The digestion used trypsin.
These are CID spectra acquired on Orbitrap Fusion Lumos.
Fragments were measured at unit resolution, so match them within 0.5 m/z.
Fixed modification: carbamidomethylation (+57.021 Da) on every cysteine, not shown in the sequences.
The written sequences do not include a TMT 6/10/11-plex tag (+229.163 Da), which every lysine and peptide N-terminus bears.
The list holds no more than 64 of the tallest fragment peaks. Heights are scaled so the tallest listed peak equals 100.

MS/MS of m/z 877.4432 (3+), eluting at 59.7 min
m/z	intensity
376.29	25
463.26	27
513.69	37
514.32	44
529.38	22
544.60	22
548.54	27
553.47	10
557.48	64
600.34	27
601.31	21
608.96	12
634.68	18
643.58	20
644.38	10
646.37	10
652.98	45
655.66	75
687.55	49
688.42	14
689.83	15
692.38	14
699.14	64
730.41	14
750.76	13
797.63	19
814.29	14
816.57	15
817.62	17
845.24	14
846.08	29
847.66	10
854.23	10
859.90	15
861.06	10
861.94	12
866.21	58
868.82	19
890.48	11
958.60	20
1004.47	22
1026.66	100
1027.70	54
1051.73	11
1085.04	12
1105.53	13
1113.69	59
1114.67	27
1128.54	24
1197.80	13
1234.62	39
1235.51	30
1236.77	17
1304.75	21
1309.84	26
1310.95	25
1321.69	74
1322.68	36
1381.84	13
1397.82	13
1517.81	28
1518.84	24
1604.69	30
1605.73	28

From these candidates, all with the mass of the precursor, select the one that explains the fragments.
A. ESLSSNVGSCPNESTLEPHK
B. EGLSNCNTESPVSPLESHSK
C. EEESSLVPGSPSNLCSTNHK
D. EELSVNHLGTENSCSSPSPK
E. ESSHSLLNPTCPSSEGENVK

EGLSNCNTESPVSPLESHSK (B). Matched b and y ions by option: 5 for A, 23 for B, 5 for C, 6 for D and 1 for E.

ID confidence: high, 99%
Identified fragments:
* 1026.66 = y7
* 655.66 = y10 2+
* 1321.69 = b10
* 557.48 = y8 2+
* 699.14 = y11 2+
* 1113.69 = y8
* 1027.70 = y7 isotope
* 687.55 = y4
* 1234.62 = b9
* 1322.68 = b10 isotope
* 1604.69 = b13
* 1235.51 = b9 isotope
* 1605.73 = b13 isotope
* 1517.81 = b12
* 463.26 = y2
* 1114.67 = y8 isotope
* 600.34 = y3
* 1309.84 = y10
* 1310.95 = y10 isotope
* 376.29 = y1
* 1518.84 = b12 isotope
* 1004.47 = b7
* 529.38 = b3
* 634.68 = y15 3+
* 816.57 = y5
* 730.41 = b5
* 814.29 = y13 2+
* 688.42 = y4 isotope
* 1105.53 = b8
* 1051.73 = y17 2+
* 890.48 = b6
* 553.47 = b8 2+